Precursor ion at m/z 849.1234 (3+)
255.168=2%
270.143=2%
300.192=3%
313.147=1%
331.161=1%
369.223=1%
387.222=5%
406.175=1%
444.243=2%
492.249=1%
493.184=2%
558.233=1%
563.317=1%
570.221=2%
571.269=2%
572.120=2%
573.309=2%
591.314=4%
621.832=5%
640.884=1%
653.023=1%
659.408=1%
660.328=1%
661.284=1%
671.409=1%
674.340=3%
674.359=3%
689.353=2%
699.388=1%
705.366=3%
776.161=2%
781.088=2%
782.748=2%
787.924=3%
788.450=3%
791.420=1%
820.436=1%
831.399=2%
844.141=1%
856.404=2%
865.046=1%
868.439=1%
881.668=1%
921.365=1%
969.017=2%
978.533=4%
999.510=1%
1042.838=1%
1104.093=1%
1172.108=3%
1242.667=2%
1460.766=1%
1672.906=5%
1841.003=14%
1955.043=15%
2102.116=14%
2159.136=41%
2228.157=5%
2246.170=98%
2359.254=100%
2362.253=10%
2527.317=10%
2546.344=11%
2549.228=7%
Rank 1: SVISGFNPAVLLDSKTEINDANLK
Estimated confidence: 90%
Modifications: none
Chemical formula: C112H185N29O38
Mass error: +1.9 ppm
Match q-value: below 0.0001
Observed mass: 2544.348 Da
Annotation:
255.168=2% ?
270.143=2% ?
300.192=3% b(3)
313.147=1% ?
331.161=1% int DSK
369.223=1% ?
387.222=5% b(4)
406.175=1% int SGFN
444.243=2% b(5)
492.249=1% ?
493.184=2% ?
558.233=1% ?
563.317=1% a(6)
570.221=2% ?
571.269=2% ?
572.120=2% ?
573.309=2% y(10) 2+
591.314=4% b(6)
621.832=5% ?
640.884=1% ?
653.023=1% ?
659.408=1% ?
660.328=1% ?
661.284=1% ?
671.409=1% ?
674.340=3% y(6)
674.359=3% ?
689.353=2% ?
699.388=1% ?
705.366=3% b(7)
776.161=2% ?
781.088=2% ?
782.748=2% ?
787.924=3% ?
788.450=3% ?
791.420=1% ?
820.436=1% ?
831.399=2% ?
844.141=1% ?
856.404=2% ?
865.046=1% ?
868.439=1% ?
881.668=1% ?
921.365=1% ?
969.017=2% y(18)-H2O 2+
978.533=4% ?
999.510=1% y(9)-H2O
1042.838=1% ?
1104.093=1% ?
1172.108=3% ?
1242.667=2% ?
1460.766=1% y(13)
1672.906=5% y(15)
1841.003=14% y(17)
1955.043=15% y(18)
2102.116=14% y(19)
2159.136=41% y(20)
2228.157=5% y(21)-H2O
2246.170=98% y(21)
2359.254=100% y(22)
2362.253=10% ?
2527.317=10% ?
2546.344=11% ?
2549.228=7% ?

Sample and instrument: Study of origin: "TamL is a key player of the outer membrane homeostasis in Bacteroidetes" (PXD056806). The biological material was derived from Flavobacterium johnsoniae. The sample: medium: CYE medium. The sample was digested using trypsin. MS used: timsTOF Pro.